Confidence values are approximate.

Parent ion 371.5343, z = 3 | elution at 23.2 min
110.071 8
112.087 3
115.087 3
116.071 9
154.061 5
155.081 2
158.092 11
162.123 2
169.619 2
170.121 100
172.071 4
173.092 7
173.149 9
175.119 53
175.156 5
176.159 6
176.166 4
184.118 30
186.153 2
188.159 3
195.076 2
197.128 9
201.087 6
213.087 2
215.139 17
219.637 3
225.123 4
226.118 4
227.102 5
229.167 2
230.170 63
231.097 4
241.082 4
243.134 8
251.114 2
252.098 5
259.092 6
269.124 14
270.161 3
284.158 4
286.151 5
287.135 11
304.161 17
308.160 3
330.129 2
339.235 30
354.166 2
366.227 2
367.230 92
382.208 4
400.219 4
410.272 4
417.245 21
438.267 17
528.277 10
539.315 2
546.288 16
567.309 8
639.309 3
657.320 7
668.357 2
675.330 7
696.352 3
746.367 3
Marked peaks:
- y1 +R, 175.119
- y2 +E, 304.161
- y3 +L, 417.245
- y4 +E, 546.288
- y5 +E, 675.330
- y6 +A, 746.367
- b1 +(+229.16)-H, 367.230
- b1^2+, 184.118
- b2 +A, 438.267
- b2^2+, 219.637
- b3 +E, 567.309
- b3^2+, 284.158
- b4 +E, 696.352
- y1-17, 158.092
- y2-18, 286.151
- y2-17, 287.135
- y3-17, 400.219
- y4-18, 528.277
- y5-18, 657.320
- a1, 339.235
- a2, 410.272
- a3, 539.315
- a4, 668.357
- int(AE-28), 173.092
- int(AE), 201.087
- int(EL-28), 215.139
- int(EL-18), 225.123
- int(EE-28), 231.097
- int(EE-18), 241.082
- int(EL), 243.134
- int(EE), 259.092
- int(AEE), 330.129
- Imm-H, 110.071
- Imm-R-17, 112.087
- whole tag, 230.170
Ranking:
* (+229.16)-HAEELER: 99%
PTMs: a TMT 6/10/11-plex tag on the N-terminus | Elemental formula: C44[13C]4H78N13[15N]O16 | Error: -1.3 ppm | Precursor neutral mass: 1111.581 Da

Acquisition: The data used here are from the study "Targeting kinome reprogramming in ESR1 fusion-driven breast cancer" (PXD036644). Organisms in this study: Homo sapiens and Mus musculus. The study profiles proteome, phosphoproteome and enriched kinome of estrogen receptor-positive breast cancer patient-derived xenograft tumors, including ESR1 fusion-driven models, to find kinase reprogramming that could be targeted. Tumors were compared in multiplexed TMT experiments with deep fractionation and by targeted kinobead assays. Conditions of this sample: material: patient-derived xenograft tumor; clinical group: ER-positive breast cancer; fraction: 04. Proteolysis: trypsin. Spectra were acquired by HCD fragmentation; the instrument was LTQ Orbitrap.